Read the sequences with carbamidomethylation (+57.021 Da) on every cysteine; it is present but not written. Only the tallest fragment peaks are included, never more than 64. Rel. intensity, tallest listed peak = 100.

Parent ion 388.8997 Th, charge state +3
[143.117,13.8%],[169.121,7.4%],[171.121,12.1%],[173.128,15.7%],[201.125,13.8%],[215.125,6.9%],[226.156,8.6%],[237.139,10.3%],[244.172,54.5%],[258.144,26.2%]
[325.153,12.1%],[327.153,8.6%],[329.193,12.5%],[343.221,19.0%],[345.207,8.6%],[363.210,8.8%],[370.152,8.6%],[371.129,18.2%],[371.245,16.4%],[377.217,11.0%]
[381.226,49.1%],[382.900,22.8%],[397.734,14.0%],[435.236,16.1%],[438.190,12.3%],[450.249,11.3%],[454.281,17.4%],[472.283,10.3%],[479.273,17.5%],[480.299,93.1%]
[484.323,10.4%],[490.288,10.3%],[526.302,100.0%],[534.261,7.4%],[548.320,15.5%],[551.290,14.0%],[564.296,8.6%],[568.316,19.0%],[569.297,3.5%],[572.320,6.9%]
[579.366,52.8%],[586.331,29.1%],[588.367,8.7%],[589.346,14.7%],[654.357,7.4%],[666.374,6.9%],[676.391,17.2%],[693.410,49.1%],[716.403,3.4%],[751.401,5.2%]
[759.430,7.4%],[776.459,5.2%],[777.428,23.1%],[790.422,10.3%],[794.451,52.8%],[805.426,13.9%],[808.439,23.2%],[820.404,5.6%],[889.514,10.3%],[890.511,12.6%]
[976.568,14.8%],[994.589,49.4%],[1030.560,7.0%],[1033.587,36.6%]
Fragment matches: y2 244.172, y3 381.226, y4 480.299, y5 579.366, y6 693.410, y7 794.451, y7++ 397.734, y8++ 454.281, y9 994.589, y10++ 526.302, b3 258.144, b5 472.283, b6 586.331, y2-H2O 226.156, y6-NH3 676.391, y7-H2O 776.459, y7-NH3 777.428, y8-H2O 889.514, y8-NH3 890.511, y9-H2O 976.568, y10-H2O 1033.587, b6-H2O 568.316, b6-NH3 569.297, a2 143.117, precursor-H2O+++ 382.900, int(SL-CO) 173.128, int(SL) 201.125, int(VH) 237.139, int(NVVH) 450.249
Call: LGSLTNVVHPK, 0.99
Modified residues: none
Calculated mass: 1163.6663 Da
Error: +9.4 ppm
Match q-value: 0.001
Observed mass: 1163.677 Da
Stretches of unproven order: P10-K11

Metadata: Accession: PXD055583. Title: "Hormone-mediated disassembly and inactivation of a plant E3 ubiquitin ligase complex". Sample: Arabidopsis thaliana. For digestion, trypsin was used. Recorded on TripleTOF 5600.